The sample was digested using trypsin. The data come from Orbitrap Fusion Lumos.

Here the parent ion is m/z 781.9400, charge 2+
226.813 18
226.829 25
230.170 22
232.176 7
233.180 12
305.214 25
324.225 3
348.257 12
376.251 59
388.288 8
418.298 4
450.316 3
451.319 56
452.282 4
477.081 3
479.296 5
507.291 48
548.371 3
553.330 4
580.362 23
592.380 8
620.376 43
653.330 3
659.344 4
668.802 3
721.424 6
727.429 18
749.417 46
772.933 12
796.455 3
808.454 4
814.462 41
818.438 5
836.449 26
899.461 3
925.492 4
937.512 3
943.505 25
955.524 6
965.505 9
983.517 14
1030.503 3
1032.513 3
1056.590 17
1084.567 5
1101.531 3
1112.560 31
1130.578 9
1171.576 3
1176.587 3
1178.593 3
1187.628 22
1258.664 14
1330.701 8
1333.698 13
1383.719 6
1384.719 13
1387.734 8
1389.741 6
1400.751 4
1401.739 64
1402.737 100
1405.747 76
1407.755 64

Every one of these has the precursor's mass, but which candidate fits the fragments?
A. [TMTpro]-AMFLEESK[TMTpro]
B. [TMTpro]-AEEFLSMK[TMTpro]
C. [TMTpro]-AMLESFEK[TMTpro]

(C)

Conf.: 99%
Peak labels:
  305.21 whole tag
  348.26 a1
  376.25 b1
  451.32 y1
  479.30 a2
  507.29 b2
  580.36 y2
  592.38 a3
  620.38 b3
  721.42 a4
  727.43 y3
  749.42 b4
  772.93 precursor-H2O^2
  796.46 y4-H2O
  808.45 a5
  814.46 y4
  818.44 b5-H2O
  836.45 b5
  925.49 y5-H2O
  943.51 y5
  955.52 a6
  965.51 b6-H2O
  983.52 b6
  1056.59 y6
  1084.57 a7
  1112.56 b7
  1187.63 y7